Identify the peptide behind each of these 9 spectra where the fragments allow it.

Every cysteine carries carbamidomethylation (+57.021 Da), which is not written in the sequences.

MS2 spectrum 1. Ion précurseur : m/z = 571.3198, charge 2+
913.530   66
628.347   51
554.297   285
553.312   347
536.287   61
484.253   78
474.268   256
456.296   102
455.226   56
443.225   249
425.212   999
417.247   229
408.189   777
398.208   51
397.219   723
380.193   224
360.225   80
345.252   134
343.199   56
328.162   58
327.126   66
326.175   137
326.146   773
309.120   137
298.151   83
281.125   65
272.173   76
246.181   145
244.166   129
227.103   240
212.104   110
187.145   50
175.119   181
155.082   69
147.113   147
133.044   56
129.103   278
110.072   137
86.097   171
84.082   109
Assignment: unidentified

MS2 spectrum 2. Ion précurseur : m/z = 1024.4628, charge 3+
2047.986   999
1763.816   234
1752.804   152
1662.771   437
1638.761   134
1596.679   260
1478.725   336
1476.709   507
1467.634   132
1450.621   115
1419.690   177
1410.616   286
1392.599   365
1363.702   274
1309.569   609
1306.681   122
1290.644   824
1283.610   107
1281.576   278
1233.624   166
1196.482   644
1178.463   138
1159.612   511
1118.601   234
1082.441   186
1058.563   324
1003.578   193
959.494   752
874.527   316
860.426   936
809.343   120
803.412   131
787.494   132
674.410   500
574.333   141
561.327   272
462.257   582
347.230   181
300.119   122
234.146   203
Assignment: no confident match

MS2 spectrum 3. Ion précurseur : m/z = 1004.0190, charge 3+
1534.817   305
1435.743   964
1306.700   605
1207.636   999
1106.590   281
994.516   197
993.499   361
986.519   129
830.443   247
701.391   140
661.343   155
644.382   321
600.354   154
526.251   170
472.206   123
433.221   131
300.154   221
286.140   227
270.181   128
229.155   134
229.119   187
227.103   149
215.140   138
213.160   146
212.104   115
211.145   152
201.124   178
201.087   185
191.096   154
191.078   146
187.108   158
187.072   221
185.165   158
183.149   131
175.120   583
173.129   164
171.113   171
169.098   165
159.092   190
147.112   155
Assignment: none found

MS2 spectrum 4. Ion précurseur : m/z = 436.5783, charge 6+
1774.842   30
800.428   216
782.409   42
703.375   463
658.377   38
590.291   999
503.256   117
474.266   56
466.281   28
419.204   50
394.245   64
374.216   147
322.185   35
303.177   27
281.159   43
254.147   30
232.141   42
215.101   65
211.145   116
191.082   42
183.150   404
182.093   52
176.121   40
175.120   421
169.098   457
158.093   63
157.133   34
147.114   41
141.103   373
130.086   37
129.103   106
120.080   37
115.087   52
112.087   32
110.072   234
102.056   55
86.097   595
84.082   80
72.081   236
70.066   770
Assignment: no confident match

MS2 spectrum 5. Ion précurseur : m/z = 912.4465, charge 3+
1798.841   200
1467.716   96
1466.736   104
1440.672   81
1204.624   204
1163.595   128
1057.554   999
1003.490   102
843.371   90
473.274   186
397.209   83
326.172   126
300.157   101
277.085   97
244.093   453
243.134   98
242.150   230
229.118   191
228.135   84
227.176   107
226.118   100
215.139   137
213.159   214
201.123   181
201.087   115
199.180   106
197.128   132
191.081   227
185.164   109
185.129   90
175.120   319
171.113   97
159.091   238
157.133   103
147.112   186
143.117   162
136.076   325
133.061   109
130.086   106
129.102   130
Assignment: no reliable match

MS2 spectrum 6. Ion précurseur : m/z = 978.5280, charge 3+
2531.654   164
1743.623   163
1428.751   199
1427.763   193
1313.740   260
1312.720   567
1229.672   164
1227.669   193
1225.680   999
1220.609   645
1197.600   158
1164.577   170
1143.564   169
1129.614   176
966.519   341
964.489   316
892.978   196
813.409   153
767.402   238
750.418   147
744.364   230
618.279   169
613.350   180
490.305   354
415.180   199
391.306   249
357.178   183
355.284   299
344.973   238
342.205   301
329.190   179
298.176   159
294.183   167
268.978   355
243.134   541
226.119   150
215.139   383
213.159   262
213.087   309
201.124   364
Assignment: unidentified

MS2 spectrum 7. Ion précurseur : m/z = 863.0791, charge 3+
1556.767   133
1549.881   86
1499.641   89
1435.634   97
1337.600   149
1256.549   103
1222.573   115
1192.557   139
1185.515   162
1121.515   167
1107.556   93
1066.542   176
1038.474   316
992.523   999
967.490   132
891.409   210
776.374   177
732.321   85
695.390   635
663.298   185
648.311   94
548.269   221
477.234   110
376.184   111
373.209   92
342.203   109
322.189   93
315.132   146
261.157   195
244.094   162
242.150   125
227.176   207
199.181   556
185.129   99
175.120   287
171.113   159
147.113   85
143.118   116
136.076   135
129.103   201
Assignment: unidentified

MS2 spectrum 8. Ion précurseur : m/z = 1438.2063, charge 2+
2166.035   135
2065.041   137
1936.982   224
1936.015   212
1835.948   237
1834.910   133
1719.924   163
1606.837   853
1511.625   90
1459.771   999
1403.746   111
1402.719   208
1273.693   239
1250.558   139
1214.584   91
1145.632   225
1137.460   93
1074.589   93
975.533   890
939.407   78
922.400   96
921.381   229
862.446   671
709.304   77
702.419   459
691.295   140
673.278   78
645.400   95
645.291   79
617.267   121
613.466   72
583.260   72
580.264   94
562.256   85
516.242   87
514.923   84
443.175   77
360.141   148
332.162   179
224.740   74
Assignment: not identified

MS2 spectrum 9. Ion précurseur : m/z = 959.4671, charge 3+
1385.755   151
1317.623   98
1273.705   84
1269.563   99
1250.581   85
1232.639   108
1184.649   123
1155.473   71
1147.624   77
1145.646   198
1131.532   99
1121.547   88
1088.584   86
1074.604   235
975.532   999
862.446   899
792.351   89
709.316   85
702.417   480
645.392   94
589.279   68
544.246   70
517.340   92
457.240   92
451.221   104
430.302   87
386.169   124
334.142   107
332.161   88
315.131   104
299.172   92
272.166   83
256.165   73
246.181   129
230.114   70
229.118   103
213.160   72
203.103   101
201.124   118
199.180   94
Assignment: not identified

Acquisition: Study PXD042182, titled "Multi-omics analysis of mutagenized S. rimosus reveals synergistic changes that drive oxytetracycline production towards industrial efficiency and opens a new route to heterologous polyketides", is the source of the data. The sample is from Streptomyces rimosus subsp. rimosus. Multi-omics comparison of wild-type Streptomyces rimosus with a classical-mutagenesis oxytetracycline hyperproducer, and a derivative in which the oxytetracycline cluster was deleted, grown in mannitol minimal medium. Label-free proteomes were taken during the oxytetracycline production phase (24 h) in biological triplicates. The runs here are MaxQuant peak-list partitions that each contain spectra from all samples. The sample was digested using trypsin. MS instrument: Q Exactive HF. The software merged each recognised isotope cluster into one peak at charge 1.